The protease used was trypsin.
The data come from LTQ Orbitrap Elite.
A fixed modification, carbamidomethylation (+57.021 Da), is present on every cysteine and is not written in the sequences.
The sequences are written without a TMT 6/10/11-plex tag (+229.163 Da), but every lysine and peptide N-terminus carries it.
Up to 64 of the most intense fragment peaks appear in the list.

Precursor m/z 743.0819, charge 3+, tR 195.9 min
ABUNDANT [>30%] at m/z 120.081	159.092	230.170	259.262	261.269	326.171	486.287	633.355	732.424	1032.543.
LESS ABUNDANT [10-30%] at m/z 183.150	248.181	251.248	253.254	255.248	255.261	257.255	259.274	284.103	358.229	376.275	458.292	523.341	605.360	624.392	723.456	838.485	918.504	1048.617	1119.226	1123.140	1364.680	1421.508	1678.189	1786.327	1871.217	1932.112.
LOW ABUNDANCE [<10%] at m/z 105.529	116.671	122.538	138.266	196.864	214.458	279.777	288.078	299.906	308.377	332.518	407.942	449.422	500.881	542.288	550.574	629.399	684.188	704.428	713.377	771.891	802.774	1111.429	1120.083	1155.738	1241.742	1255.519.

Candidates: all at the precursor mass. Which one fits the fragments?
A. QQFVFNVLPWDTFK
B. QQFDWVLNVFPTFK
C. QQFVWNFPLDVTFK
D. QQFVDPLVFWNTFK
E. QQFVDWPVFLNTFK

It is C, QQFVWNFPLDVTFK. Count the b and y ions that match: 7 for A, 6 for B, 12 for C, 7 for D and 7 for E.

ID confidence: very strong
Assigned peaks: imm F 120.08 | imm W 159.09 | intact tag 230.17 | int PLD 326.17 | b1+ 358.23 | y1+ 376.28 | a2+ 458.29 | b2+ 486.29 | y2+ 523.34 | a3+ 605.36 | y3+ 624.39 | b3+ 633.36 | a4+ 704.43 | y4+ 723.46 | b4+ 732.42 | y5+ 838.49 | b5+ 918.50 | b6+ 1032.54 | y7+ 1048.62